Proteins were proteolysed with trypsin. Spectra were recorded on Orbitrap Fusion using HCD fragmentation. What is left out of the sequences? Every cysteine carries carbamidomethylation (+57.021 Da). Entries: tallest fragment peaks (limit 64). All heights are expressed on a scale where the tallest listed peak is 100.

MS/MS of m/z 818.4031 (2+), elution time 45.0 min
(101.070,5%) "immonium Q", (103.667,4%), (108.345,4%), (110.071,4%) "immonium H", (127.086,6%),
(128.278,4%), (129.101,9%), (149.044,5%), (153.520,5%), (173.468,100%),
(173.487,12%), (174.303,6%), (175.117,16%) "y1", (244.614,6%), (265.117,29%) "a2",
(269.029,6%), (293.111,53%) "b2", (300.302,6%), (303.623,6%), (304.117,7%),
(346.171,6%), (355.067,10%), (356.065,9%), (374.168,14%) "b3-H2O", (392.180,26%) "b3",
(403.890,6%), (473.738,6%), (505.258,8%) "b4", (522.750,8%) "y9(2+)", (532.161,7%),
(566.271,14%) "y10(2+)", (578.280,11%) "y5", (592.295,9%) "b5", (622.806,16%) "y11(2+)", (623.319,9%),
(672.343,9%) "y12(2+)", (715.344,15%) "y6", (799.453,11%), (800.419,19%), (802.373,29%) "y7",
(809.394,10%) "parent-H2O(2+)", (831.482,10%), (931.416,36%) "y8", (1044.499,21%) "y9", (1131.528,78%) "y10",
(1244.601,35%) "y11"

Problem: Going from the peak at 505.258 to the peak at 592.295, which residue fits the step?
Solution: The step is 87.037; serine (S) has residue mass 87.032 and matches it.

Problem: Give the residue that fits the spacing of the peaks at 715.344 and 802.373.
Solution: That is a gap of 87.029, so it matches serine (S) (residue mass 87.032).

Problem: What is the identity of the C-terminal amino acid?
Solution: R (arginine).

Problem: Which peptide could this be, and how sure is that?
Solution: EYVISLESHSTQSR
P(correct): 99%

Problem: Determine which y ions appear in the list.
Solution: y1, y5, y6, y7, y8, y9, y10, y11 and y12.

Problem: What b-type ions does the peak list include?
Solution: b2, b3, b4 and b5.